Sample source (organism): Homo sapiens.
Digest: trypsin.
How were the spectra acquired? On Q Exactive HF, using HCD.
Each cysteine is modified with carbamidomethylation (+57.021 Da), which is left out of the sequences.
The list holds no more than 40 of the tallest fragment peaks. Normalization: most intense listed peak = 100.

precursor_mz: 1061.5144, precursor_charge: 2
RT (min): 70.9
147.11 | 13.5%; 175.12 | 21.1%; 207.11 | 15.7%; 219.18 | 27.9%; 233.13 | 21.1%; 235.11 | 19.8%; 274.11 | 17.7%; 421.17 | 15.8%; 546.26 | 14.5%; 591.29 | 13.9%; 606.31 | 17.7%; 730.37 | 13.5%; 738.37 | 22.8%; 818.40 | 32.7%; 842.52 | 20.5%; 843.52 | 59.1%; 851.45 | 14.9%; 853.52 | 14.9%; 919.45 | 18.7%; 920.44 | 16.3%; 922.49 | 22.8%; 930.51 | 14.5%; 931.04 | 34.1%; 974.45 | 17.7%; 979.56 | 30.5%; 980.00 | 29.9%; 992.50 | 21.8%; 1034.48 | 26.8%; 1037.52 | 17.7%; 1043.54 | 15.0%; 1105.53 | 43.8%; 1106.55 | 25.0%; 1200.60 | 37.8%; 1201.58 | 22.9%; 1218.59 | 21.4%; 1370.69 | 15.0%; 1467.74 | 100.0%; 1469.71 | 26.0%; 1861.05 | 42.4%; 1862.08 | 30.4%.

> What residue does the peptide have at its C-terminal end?
K, lysine.

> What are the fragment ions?
y1 +K 147.11
y5 591.29
y6 +F 738.37
y7 +L 851.45
y8 +A 922.49
y9 +D 1037.52
y10 +Y 1200.60
y12 +GI 1370.69
y13 +P 1467.74
b2 +YA 235.11
b4 +GE 421.17
a2 207.11
GES internal 274.11

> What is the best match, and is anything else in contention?
YAGESFPGIYDALFDIESK [almost certain]

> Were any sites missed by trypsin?
There are none.

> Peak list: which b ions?
b2 and b4.

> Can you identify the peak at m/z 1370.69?
The peak at m/z 1370.69 is y12: the last 12 residues (GIYDALFDIESK), charge 1+.

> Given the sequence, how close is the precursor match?
Theoretical m/z 1061.5044; mass error +9.4 ppm.